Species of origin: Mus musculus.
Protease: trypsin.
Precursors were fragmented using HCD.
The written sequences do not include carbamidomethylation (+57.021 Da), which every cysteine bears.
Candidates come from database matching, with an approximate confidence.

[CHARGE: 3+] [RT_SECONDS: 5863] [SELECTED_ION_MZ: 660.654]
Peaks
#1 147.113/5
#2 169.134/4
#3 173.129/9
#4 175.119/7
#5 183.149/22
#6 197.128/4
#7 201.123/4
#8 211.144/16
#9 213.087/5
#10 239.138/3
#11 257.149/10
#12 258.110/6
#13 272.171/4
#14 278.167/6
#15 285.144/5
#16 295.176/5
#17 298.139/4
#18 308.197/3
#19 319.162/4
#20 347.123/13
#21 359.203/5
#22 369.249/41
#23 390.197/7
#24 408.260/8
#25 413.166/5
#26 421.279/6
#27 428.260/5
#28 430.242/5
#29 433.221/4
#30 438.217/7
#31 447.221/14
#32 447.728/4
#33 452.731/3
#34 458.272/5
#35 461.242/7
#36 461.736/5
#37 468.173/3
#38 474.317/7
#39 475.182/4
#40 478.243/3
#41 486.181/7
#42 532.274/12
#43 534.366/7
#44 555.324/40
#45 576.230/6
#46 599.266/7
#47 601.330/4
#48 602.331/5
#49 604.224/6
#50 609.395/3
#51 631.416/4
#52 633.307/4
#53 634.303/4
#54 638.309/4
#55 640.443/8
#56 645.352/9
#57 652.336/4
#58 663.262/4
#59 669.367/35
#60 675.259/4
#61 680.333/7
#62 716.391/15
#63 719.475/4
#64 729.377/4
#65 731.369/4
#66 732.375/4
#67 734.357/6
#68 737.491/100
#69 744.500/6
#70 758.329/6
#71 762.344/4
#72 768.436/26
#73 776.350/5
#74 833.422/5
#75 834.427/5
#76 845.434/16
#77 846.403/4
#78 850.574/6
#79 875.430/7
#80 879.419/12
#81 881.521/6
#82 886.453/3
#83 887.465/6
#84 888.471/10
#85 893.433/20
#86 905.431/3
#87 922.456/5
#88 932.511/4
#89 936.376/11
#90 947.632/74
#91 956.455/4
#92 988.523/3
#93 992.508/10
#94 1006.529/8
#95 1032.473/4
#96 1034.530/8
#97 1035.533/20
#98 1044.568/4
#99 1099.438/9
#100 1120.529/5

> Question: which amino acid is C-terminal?
R, arginine.

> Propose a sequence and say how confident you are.
- DPAEYSLCYIVNPVSPR | near certain, 99%

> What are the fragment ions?
175.119	y1
272.171	y2
359.203	y3
458.272	y4
555.324	y5
278.167	y5 2+
669.367	y6
768.436	y7
881.521	y8
213.087	b2
413.166	b4
576.230	b5
663.262	b6
776.350	b7
936.376	b8
1099.438	b9
652.336	y6-NH3
875.430	y15-H2O 2+
758.329	b7-H2O
298.139	internal PAE

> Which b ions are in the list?
b2, b4, b5, b6, b7, b8 and b9.

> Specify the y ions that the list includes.
y1, y2, y3, y4, y5, y6, y7 and y8.

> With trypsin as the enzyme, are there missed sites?
No, none.

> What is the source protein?
Zinc finger CCCH-type antiviral protein 1 (Zc3hav1, Q3UPF5), residues 578 to 594.